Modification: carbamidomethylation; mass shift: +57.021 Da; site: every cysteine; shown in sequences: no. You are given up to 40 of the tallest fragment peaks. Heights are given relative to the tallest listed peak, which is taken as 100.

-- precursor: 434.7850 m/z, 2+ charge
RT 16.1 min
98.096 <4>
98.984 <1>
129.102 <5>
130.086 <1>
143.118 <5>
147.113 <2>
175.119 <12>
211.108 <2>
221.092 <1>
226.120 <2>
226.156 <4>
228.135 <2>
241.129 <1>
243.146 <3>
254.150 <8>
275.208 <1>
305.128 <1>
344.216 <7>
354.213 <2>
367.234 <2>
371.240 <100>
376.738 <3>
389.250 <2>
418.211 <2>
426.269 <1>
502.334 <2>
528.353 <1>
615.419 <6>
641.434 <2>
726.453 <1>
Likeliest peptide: [Delta:H(2)C(2)]-VQIINKK (90%)
Mods: an acetaldehyde adduct on the N-terminus; Theoretical neutral mass: 867.5542 Da; Precursor error: +1.4 ppm; Cleavages seen: 5 of 6; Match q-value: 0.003; Observed mass: 867.555 Da; Residues the ladder does not order: V1-Q2
Peak labels: 147.113: y(1); 275.208: y(2); 389.250: y(3); 502.334: y(4); 615.419: y(5); 254.150: b(2); 367.234: b(3); 129.102: y(1)-H2O; 130.086: y(1)-NH3; 371.240: y(3)-H2O; 726.453: y(6)-NH3; 98.096: a(1); 226.156: a(2); 426.269: p-NH3++

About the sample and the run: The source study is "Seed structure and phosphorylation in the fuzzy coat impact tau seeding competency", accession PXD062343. The sample was prepared from Homo sapiens. Experimental condition: treatment: GSK3 beta kinase. enzyme=trypsin. The instrument was Orbitrap Exploris 480, and the fragmentation method was HCD.